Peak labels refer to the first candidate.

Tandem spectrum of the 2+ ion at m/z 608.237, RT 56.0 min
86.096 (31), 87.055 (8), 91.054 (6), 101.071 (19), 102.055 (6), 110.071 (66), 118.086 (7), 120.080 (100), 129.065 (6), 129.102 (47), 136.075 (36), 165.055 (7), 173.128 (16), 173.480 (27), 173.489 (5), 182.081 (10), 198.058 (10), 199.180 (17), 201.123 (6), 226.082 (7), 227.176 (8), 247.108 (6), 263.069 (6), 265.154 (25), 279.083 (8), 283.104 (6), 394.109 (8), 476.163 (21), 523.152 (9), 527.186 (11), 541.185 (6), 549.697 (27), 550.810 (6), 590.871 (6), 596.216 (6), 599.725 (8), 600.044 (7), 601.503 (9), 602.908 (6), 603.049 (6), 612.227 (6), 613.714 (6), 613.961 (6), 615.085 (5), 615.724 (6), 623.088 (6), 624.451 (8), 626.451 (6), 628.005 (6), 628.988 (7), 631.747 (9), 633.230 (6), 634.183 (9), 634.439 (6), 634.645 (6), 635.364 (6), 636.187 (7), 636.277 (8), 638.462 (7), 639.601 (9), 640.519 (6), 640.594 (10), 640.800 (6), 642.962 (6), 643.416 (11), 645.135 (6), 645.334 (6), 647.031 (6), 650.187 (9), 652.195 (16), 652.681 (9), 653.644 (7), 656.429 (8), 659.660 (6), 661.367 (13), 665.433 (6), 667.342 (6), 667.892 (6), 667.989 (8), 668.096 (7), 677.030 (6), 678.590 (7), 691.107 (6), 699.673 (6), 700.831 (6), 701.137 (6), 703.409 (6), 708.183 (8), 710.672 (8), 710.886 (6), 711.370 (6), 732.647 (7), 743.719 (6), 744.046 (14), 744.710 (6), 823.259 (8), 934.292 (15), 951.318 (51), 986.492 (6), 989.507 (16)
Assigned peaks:
m/z 118.086: y1+ +V
m/z 265.154: y2+ +F
m/z 279.083: b2+ +M[Oxidation]M
m/z 394.109: b3+ +D
m/z 523.152: b4+ +E
m/z 652.195: b5+ +E
m/z 823.259: b7+ +GN
m/z 951.318: b8+ +Q
m/z 634.183: b5-H2O+
m/z 934.292: b8-NH3+
m/z 599.725: p-NH3++
m/z 87.055: N immonium
m/z 101.071: Q immonium
m/z 102.055: E immonium
m/z 120.080: F immonium
Putative peptide: M[Oxidation]MDEEGNQFV
Reliability: weak
Not ruled out: MM[Oxidation]DEEGNQFV - weak
The peaks do not settle the modification site.
Protein: RNA polymerase II-associated factor 1 homolog (PAF1, Q8N7H5)
Observed mass: 1214.459 Da

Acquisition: Species sampled: Homo sapiens. Sample conditions: run type: fraction series; strain: SK-N-MC expressing HLA-A*02:01; material: cells; health: Ewing sarcoma; treatment: interferon gamma; dose: 100 IU/mL; time: 24 h; extract: HLA class I peptides (bb7.2 immunoprecipitation); fraction: 7. These peptides were analyzed without prior protease digestion. Run on Orbitrap Fusion, fragmented with HCD.